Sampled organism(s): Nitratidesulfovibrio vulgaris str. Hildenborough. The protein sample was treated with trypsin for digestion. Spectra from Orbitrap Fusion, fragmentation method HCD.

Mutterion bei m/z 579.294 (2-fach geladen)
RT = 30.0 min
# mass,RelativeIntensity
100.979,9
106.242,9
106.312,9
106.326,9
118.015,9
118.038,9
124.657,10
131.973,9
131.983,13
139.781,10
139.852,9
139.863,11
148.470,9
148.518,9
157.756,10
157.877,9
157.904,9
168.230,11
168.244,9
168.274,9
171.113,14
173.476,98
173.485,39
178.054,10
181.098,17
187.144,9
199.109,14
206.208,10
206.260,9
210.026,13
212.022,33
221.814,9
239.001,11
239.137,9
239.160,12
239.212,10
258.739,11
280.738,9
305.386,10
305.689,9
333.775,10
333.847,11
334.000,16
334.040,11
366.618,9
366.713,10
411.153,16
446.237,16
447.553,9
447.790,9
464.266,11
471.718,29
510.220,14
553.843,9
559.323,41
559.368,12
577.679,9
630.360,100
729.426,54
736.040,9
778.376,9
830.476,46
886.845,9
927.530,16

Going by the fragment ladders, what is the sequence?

From precursor m/z 579.294 and charge 2+, the neutral mass comes to 1156.573 Da.

The y series is read from the C-terminus and starts from water plus a proton (19.018):
y(n) 446.237: +427.219 = a stretch that the mass alone does not identify
y(n) 559.323: +113.086 = L/I
y(n) 630.360: +71.037 = A
y(n) 729.426: +99.066 = V
y(n) 830.476: +101.050 = T
y(n) 927.530: +97.054 = P
From the final y ion to the whole peptide (MH+): 230.05 = possibly D + D

That gives {230.05}PTVAL{427.219}; these steps do not settle the rest. Any L could be I.

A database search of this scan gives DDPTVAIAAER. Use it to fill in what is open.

DD accounts for the 230.05 gap (calc. 230.054).
AAER accounts for the 427.219 gap (calc. 427.218).
Peptide mass: 1156.572 Da (calculated).

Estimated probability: 0.99
Matched peaks: y4+ at 446.237; y5+ at 559.323; y6+ at 630.360; y7+ at 729.426; y8+ at 830.476; y9+ at 927.530; y9++ at 464.266; b4-H2O+ at 411.153; b5-H2O+ at 510.220